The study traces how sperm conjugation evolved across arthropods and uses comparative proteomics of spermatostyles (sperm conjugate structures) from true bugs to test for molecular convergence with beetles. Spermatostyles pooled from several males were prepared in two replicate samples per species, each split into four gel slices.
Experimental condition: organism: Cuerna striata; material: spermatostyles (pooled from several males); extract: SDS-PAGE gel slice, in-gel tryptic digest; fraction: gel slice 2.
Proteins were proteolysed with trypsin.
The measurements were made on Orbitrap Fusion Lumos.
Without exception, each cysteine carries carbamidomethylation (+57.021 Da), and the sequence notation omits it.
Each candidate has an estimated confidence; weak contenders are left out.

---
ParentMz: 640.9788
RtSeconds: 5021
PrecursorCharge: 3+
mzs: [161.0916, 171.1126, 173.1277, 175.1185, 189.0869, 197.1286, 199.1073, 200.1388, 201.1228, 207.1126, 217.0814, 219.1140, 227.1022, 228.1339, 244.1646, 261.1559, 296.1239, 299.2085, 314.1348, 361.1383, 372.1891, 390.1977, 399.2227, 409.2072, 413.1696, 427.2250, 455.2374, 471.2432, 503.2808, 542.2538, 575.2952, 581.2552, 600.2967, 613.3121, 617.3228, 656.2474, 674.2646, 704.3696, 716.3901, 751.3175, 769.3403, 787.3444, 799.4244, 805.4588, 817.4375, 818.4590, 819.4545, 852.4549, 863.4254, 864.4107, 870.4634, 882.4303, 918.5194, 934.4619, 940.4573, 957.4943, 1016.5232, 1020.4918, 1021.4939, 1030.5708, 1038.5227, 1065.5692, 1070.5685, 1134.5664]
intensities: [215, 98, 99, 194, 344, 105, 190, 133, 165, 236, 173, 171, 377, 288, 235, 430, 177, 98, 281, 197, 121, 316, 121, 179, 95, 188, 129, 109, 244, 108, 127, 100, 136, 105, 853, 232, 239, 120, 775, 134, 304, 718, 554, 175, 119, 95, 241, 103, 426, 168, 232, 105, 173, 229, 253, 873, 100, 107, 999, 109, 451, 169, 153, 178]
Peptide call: STGDPESLISAM(+15.99)VNLEGGK (near certain)
Mods: oxidation on M12 | Elemental formula: C79H133N21O32S | Monoisotopic mass: 1919.9146 Da | Precursor error: -0.0 ppm | Neutral mass: 1919.915 Da | Order not fixed by the main ion series: S1-T2, G3-D4, P5-S7, G17-K19
Peak assignments: 161.0916 is a2+ | 173.1277 is int. SL-CO | 189.0869 is b2+ | 199.1073 is int. PE-CO | 200.1388 is int. NL-CO | 201.1228 is int. SL | 217.0814 is int. ES | 227.1022 is int. PE | 228.1339 is int. NL | 261.1559 is y3+ | 296.1239 is int. PES-H2O | 314.1348 is int. PES | 361.1383 is b4+ | 372.1891 is y4-H2O+ | 390.1977 is y4+ | 503.2808 is y5+ | 600.2967 is y6-NH3+ | 617.3228 is y6+ | 656.2474 is b7-H2O+ | 674.2646 is b7+ | 716.3901 is y7+ | 769.3403 is b8-H2O+ | 787.3444 is b8+ | 799.4244 is y8-CH4SO+ | 863.4254 is y8+ | 870.4634 is y9-CH4SO+ | 934.4619 is y9+ | 957.4943 is y10-CH4SO+ | 1021.4939 is y10+